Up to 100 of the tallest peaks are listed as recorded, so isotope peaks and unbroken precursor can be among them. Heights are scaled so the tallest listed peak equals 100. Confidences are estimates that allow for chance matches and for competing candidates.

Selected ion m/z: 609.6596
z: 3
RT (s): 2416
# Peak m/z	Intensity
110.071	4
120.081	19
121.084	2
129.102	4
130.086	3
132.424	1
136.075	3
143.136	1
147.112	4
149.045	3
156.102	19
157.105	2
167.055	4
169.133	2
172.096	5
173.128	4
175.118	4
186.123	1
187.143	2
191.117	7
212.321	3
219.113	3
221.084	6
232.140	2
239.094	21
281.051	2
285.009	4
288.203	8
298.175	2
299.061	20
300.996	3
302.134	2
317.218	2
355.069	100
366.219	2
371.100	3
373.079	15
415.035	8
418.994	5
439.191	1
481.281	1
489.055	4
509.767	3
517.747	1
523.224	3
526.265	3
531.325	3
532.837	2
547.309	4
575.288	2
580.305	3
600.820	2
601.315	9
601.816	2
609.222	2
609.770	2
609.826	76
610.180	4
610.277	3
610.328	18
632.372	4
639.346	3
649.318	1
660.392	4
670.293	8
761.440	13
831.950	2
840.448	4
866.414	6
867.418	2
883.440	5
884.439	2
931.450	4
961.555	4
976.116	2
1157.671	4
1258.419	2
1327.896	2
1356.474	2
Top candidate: FAQDHAPVK(+72.02)TLTEAVK - 0.90
Calculated mass: 1825.9574 Da
Mass error: -0.2 ppm
Backbone bonds with an ion: 9 of 15
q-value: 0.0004
From protein: Malic enzyme (LOC127748649, A0A9C6XAI1)
Residues: 128-143
Order not shown by the fragments: Q3-A6, P7-V8, T12-E13, A14-V15
Fragment annotation:
mz,ion
110.071,imm. H
120.081,imm. F
121.084,imm. F iso1
129.102,y1-H2O
130.086,y1-NH3
147.112,y1
191.117,a2
219.113,b2
302.134,int(TEA)
317.218,y3
481.281,y8^2
547.309,y5
575.288,b10-H2O^2
660.392,y6
670.293,b6
761.440,y7
840.448,y15^2
866.414,b8
867.418,b8 iso1
961.555,y8
1157.671,y10

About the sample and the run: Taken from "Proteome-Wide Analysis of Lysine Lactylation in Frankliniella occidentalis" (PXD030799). This one is from Frankliniella sp. BIOUG14947-G11. Survey of lysine lactylation across the proteome of the western flower thrips, a vector of plant viruses. Whole thrips proteins were digested and lactylated peptides were enriched with an anti-lactyllysine antibody; there are no experimental groups. Experimental condition: material: whole insect; extract: anti-lactyllysine immunoaffinity enrichment. Digested with trypsin. Instrument: Q Exactive HF, HCD.